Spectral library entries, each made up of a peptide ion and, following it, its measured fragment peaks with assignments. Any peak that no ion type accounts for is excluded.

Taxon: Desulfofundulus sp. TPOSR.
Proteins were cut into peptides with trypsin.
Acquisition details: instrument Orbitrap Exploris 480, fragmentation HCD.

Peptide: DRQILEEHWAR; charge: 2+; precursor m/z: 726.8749
102.06 / 143 imm E
110.07 / 239 imm H
175.12 / 461 y1+
255.11 / 150 b2-NH3+
272.14 / 148 b2+
569.30 / 257 y4+
669.36 / 1000 y10++
698.34 / 179 y5+
717.88 / 301 p-H2O++
884.45 / 214 b7+
940.46 / 115 y7+
1181.61 / 174 y9+
Posterior probability: 99%

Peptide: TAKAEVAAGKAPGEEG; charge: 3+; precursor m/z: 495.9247
102.06 / 818 imm E
115.09 / 127 internal AA-CO
143.08 / 94 internal AA
145.10 / 105 a2+
155.08 / 71 b2-H2O+
173.09 / 142 b2+
186.12 / 71 internal GK
187.07 / 1000 y2-H2O+
205.08 / 142 y2+
257.16 / 76 internal AGK
284.12 / 269 internal PGE
300.67 / 74 b6++
328.20 / 140 internal AAGK
354.22 / 83 b4-H2O+
355.16 / 162 internal APGE
372.23 / 192 b4+
413.17 / 241 internal PGEE
428.25 / 125 internal KAEV
470.19 / 146 y5-H2O+
483.26 / 148 b5-H2O+
488.20 / 666 y5+
501.27 / 621 b5+
559.24 / 116 y6+
576.82 / 93 b13++
582.33 / 117 b6-H2O+
600.34 / 740 b6+
641.34 / 267 b14++
669.32 / 133 y7-H2O+
671.38 / 535 b7+
726.34 / 81 y8-H2O+
742.41 / 97 b8+
744.35 / 366 y8+
815.39 / 322 y9+
998.58 / 90 b11+
Posterior probability: 99%

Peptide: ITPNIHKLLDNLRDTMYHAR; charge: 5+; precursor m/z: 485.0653
110.07 / 460 imm H
136.08 / 196 imm Y
175.12 / 130 y1+
187.14 / 1000 a2+
192.11 / 141 y3++
212.10 / 463 internal PN
215.14 / 601 b2+
246.16 / 144 y2+
251.15 / 91 internal IH
325.19 / 155 internal PNI
383.22 / 276 y3+
426.22 / 173 y10+++
442.24 / 257 y18^5
442.44 / 305 y18^5 isotope
442.64 / 249 y18^5 2nd isotope
442.84 / 127 y18^5 3rd isotope
462.25 / 102 internal PNIH
502.25 / 155 y12+++
539.95 / 117 y13+++
546.28 / 219 y4+
582.64 / 184 y14+++
582.98 / 231 y14+++ isotope
590.34 / 99 internal PNIHK
628.33 / 767 y15+++
638.82 / 369 y10++
666.03 / 263 y16+++
696.33 / 571 y11++
704.04 / 571 y17+++
736.39 / 225 y18+++
752.87 / 785 y12++
809.42 / 767 y13++
873.47 / 476 y14++
941.99 / 145 y15++
Posterior probability: 99%

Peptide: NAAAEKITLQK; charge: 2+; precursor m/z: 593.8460
129.10 / 1000 y1-H2O+
130.09 / 233 y1-NH3+
147.11 / 434 y1+
158.09 / 892 a2+
186.09 / 726 b2+
257.13 / 465 b3+
258.15 / 204 y2-NH3+
328.16 / 159 b4+
388.26 / 177 y3+
430.27 / 404 y7++
489.30 / 282 y4+
501.31 / 682 y9++
536.83 / 252 y10++
584.84 / 160 p-H2O++
585.34 / 437 p-NH3++
602.39 / 254 y5+
698.38 / 223 b7+
713.45 / 166 y6-NH3+
730.49 / 332 y6+
859.53 / 418 y7+
930.56 / 835 y8+
1001.61 / 924 y9+
Posterior probability: 99%

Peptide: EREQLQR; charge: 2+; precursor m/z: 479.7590
102.06 / 244 a1+
112.09 / 142 imm R-NH3
158.09 / 124 y1-NH3+
175.12 / 811 y1+
269.13 / 177 b2-NH3+
286.15 / 129 b2+
303.18 / 67 y2+
406.72 / 103 y6-NH3++
415.24 / 400 y6++
470.75 / 1000 p-H2O++
543.26 / 131 b4+
544.32 / 116 y4+
628.35 / 85 a5+
656.34 / 168 b5+
673.36 / 286 y5+
756.40 / 92 a6+
784.39 / 296 b6+
Posterior probability: 98%